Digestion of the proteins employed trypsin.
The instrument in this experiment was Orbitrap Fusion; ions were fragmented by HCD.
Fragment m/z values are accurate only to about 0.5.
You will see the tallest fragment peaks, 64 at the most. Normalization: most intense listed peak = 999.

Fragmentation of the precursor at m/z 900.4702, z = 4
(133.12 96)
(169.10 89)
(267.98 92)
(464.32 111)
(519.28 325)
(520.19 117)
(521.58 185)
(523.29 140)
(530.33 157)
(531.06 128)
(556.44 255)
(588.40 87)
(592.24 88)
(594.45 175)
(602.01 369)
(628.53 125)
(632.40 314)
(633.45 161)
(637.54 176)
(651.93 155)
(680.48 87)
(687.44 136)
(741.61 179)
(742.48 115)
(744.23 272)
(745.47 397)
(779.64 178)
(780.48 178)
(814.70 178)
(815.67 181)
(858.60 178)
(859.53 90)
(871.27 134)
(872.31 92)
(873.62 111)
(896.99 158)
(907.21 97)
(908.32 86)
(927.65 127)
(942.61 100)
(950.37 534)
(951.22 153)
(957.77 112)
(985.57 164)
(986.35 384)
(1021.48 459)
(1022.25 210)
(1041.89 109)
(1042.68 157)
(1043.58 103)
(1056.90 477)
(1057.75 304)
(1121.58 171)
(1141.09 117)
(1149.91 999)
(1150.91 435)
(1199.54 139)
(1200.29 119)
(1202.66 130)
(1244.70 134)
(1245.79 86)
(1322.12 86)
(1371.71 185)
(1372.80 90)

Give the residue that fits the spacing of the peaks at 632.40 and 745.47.
Measured gap 113.07 versus residue mass 113.08: a match to leucine or isoleucine (L/I).

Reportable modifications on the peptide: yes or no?
Modified: yes (carbamidomethylation on C11).

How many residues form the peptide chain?
Number of residues: 35.

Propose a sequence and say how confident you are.
LGRPVAFGEDC(cam)VGEAAASAIAALKDGDVILLENTR
Assignment confidence: confident, 99%

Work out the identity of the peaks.
464.32 b9²⁺
519.28 y4
520.19 y4 13C
523.29 b5
594.45 b6
602.01 b11²⁺
632.40 y5
633.45 y5 13C
741.61 b7
745.47 y6
814.70 y15²⁺
815.67 b16²⁺
858.60 y7
859.53 y7 13C
871.27 y16²⁺
927.65 b9
950.37 y18²⁺
957.77 y8
985.57 y19²⁺
1021.48 y20²⁺
1042.68 b10
1043.58 b10 13C
1056.90 y21²⁺
1121.58 y22²⁺
1149.91 y23²⁺
1199.54 y24²⁺
1202.66 b11
1244.70 y11
1245.79 y11 13C
1372.80 y12